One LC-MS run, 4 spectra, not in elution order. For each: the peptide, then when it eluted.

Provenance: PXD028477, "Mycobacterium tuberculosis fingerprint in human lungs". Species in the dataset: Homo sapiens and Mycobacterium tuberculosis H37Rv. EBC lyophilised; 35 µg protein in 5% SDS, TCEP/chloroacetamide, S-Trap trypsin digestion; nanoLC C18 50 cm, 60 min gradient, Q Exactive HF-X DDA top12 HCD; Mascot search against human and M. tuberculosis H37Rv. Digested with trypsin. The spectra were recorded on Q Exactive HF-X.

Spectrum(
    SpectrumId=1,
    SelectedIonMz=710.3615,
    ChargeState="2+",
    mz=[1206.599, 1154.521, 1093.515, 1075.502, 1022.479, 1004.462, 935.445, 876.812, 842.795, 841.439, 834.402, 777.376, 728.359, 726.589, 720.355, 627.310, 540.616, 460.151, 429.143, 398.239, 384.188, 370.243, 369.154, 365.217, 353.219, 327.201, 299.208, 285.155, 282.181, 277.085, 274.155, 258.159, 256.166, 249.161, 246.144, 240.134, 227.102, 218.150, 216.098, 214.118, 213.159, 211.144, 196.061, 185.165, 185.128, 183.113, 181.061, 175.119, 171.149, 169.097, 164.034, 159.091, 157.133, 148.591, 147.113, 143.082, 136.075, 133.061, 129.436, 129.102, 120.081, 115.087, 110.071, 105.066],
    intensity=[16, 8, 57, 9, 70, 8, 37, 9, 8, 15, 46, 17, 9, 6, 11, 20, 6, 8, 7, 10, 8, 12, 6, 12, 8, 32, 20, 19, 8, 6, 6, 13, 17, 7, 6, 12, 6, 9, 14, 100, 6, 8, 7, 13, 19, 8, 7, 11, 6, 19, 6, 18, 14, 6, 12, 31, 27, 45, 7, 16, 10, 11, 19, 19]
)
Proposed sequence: AAALASTGGPEEFAK, probability 0.99
Assignments: 115.09 a2, 120.08 imm. F, 129.10 y1-H2O, 143.08 b2, 147.11 y1, 157.13 int. AL-CO, 185.13 int. AL, 214.12 b3, 216.10 int. TGG, 218.15 y2, 227.10 int. PE, 256.17 int. AAL, 299.21 a4, 327.20 b4, 365.22 y3, 370.24 a5, 398.24 b5, 720.36 y6, 777.38 y7, 834.40 y8, 935.45 y9, 1004.46 y10-H2O, 1022.48 y10, 1075.50 y11-H2O, 1093.52 y11, 1206.60 y12
Recorded at 32.4 min

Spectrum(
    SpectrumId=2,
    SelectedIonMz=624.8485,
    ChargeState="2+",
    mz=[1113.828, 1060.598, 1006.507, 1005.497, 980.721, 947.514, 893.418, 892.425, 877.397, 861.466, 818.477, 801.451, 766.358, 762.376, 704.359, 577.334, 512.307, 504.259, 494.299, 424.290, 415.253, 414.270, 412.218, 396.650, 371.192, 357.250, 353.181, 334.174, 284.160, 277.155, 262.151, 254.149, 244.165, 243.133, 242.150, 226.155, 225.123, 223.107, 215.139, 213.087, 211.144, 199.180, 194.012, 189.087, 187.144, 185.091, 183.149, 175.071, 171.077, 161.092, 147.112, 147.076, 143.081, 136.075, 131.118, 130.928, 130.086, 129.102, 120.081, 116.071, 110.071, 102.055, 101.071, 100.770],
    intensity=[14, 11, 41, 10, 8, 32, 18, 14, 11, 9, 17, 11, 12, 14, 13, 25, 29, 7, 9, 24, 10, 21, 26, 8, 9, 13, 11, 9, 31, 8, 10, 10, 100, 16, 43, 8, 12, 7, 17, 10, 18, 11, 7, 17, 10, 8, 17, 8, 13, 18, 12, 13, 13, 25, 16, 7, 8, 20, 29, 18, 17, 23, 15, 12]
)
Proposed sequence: STLEQIYGLPK, probability 0.99
Assignments: 101.07 imm. Q, 102.06 imm. E, 129.10 y1-H2O, 130.09 y1-NH3, 136.08 imm. Y, 147.11 y1, 161.09 a2, 171.08 b2-H2O, 189.09 b2, 226.16 y2-H2O, 244.17 y2, 284.16 b3-H2O, 334.17 int. IYG, 353.18 int. LEQ-H2O, 357.25 y3, 371.19 int. LEQ, 414.27 y4, 577.33 y5, 801.45 y7-NH3, 818.48 y7, 892.43 b8, 947.51 y8, 1060.60 y9
Recorded at 47.0 min

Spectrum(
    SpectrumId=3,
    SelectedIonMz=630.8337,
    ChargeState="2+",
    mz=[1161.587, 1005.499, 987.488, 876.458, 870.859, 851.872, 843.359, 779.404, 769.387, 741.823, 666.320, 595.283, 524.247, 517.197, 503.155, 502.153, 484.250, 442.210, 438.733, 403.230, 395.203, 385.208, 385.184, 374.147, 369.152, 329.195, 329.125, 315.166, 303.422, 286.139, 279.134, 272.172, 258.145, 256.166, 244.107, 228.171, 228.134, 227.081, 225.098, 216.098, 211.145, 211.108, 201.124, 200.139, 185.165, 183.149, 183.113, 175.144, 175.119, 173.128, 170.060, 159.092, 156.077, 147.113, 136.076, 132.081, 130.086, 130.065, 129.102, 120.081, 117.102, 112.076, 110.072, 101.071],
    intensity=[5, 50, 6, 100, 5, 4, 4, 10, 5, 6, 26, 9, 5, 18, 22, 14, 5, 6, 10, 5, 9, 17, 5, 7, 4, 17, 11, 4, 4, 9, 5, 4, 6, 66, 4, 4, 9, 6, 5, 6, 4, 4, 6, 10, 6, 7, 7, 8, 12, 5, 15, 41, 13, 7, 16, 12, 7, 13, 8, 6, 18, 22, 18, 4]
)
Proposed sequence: VK[Formyl]EPIAAEYGR, probability 0.85; or [Formyl]-VKEPIAAEYGR, probability 0.05
Localization is not certain.
Assignments, taking the likeliest candidate: 136.08 imm. Y, 175.12 y1, 183.15 int. PI-CO, 211.15 int. PI, 228.17 a2, 256.17 b2, 258.15 int. K[Formyl]E-CO, 286.14 int. K[Formyl]E, 385.21 b3, 395.20 y3, 438.73 y8++, 524.25 y4, 595.28 y5, 666.32 y6, 779.40 y7, 876.46 y8, 987.49 y9-H2O, 1005.50 y9, 1161.59 y10
Recorded at 29.7 min

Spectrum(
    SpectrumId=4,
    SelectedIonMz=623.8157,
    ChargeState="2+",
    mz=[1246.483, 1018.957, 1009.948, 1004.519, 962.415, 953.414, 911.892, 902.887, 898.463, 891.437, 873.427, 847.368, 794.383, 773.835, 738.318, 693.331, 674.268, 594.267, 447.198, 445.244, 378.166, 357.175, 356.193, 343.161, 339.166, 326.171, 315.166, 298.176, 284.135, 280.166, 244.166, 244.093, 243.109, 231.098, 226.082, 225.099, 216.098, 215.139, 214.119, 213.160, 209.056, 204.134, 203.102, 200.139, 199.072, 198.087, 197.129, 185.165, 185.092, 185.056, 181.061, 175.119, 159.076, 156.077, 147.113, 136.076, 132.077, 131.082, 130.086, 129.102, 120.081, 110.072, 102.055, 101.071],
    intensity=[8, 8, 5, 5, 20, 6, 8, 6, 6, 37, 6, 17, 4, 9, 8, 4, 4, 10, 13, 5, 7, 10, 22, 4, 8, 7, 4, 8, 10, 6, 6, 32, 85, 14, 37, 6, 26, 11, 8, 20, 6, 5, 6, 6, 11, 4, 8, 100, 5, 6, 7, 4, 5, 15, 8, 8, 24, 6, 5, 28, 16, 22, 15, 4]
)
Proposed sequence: NQIPTVFYGAH, probability 0.99
Assignments: 101.07 imm. Q, 110.07 imm. H, 120.08 imm. F, 136.08 imm. Y, 156.08 y1, 225.10 b2-H2O, 226.08 b2-NH3, 243.11 b2, 280.17 int. PTV-H2O, 284.14 y3, 298.18 int. PTV, 339.17 b3-NH3, 356.19 b3, 445.24 int. PTVF, 447.20 y4, 594.27 y5, 693.33 y6, 794.38 y7, 873.43 y8-H2O, 891.44 y8, 1004.52 y9
Recorded at 45.2 min